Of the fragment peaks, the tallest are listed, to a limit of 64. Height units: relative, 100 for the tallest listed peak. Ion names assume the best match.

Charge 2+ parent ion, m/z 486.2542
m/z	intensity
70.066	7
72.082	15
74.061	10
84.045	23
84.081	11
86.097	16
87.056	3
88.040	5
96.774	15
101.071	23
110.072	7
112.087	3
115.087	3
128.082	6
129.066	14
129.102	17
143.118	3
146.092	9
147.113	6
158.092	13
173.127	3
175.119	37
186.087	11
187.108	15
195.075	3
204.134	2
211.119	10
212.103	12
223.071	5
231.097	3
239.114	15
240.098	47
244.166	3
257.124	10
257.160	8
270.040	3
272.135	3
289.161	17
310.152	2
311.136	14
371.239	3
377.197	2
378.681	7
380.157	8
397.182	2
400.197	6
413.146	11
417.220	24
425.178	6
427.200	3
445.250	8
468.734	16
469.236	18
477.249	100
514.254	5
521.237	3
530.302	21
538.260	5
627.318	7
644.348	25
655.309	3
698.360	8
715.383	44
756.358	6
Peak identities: 175.119 y1 +R; 289.161 y2 +N; 417.220 y3 +Q; 530.302 y4 +L; 644.348 y5 +N; 715.383 y6 +A; 257.124 b2 +QQ; 158.092 y1-NH3; 272.135 y2-NH3; 400.197 y3-NH3; 627.318 y5-NH3; 698.360 y6-NH3; 239.114 b2-H2O; 240.098 b2-NH3; 310.152 b3-H2O; 311.136 b3-NH3; 425.178 b4-NH3; 538.260 b5-NH3; 101.071 a1; 477.249 precursor-H2O 2+; 186.087 internal-AN; 84.045 Q-NH3 immonium; 86.097 L/I immonium; 87.056 N immonium; 112.087 R-NH3 immonium
Putative peptide: QQANLQNR
Assignment confidence: 99%
Elemental formula: C38H66N16O14
Monoisotopic mass: 970.4944 Da
Precursor mass error: -0.6 ppm
Matched intensity: 63%
Cleavages seen: 6 of 7
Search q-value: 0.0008
Observed mass: 970.494 Da
Peptide ends: one end was not made by the enzyme
Stretches of unproven order: none

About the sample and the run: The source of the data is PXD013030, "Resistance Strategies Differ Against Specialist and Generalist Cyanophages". Sample details: organism: Synechococcus; treatment: cyanophage infection. The digest was prepared with trypsin. Precursors were fragmented using HCD; instrument: Q Exactive.